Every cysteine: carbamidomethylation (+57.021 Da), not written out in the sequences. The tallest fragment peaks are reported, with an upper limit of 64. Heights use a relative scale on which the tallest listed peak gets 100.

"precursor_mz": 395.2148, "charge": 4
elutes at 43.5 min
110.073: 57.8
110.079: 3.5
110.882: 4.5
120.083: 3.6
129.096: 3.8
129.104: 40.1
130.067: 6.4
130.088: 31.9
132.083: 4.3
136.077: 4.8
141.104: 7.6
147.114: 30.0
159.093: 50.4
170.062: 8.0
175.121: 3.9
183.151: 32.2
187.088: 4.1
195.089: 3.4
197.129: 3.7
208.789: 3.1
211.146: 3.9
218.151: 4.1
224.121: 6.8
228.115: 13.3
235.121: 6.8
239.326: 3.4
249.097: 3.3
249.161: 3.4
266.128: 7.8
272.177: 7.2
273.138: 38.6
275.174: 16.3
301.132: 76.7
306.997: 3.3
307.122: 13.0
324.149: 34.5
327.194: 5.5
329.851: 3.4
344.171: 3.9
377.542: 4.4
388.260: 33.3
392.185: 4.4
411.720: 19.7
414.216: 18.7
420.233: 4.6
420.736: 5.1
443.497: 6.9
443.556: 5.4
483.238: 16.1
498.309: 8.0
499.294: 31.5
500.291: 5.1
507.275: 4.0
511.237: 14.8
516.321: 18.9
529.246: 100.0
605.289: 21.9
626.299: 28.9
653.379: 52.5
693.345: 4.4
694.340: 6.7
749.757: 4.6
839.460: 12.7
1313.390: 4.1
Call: HYLDPLWHQLGAK
Certainty: 0.99
Theoretical neutral mass: 1576.8150 Da
Error: +9.5 ppm
Intensity explained: 78%
Bonds covered: 11 of 12
Precursor neutral mass: 1576.830 Da
Peaks accounted for:
mz,ion
529.246,b4
301.132,b2
110.073,imm H
653.379,y6
159.093,imm W
129.104,y1-H2O
273.138,a2
324.149,int WH
388.260,y4
183.151,int PL-CO
130.088,y1-NH3
499.294,y5-NH3
147.114,y1
626.299,b5
411.720,y7-NH3++
516.321,y5
414.216,b3
275.174,y3
511.237,b4-H2O
839.460,y7
266.128,int HQ
327.194,y6++
136.077,imm Y
420.233,y7++
392.185,int YLD
218.151,y2
211.146,int PL

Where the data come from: Sample origin: Homo sapiens. For digestion, trypsin was used. The fragmentation method was HCD.